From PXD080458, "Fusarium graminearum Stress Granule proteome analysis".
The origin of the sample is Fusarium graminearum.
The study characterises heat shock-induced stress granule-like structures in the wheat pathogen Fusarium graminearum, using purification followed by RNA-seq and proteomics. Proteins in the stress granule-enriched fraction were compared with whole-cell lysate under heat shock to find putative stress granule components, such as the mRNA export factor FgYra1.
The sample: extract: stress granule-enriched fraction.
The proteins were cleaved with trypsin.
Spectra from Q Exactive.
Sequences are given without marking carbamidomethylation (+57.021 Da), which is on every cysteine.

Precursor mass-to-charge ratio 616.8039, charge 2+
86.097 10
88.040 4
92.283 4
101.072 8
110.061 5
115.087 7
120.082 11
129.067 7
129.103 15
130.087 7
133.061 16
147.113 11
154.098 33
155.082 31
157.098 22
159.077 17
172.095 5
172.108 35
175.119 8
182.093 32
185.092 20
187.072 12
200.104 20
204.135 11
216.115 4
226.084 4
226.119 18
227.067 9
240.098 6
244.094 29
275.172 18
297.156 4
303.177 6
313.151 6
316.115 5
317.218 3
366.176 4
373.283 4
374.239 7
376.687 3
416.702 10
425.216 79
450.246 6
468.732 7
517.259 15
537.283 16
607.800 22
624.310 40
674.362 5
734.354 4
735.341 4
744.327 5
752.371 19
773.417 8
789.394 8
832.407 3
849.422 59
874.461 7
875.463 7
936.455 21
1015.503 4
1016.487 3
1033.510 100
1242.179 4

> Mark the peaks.
175.12 y1+ +R
303.18 y3+ +AG
450.25 y4+ +F
537.28 y5+ +S
624.31 y6+ +S
752.37 y7+ +Q
376.69 y7++
849.42 y8+ +P
425.22 y8++
936.46 y9+ +S
468.73 y9++
1033.51 y10+ +P
517.26 y10++
200.10 b2+ +QA
297.16 b3+ +P
734.35 y7-H2O+
735.34 y7-NH3+
416.70 y8-NH3++
1015.50 y10-H2O+
1016.49 y10-NH3+
182.09 b2-H2O+
366.18 b4-H2O+
101.07 a1+
172.11 a2+
607.80 p-H2O++
129.07 int(AG)
157.10 int(PS-CO)
185.09 int(PS)
226.12 int(PQ)
313.15 int(SPQ)
120.08 immonium F

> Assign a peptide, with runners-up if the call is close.
QAPSPQSSFAGR
Certainty: 0.99

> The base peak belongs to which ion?
You are looking at y10+ at m/z 1033.510, which corresponds to the last 10 residues (PSPQSSFAGR), charge 1+.

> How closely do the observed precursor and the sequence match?
Taking 616.8046 as the calculated m/z, the error equals -1.1 ppm.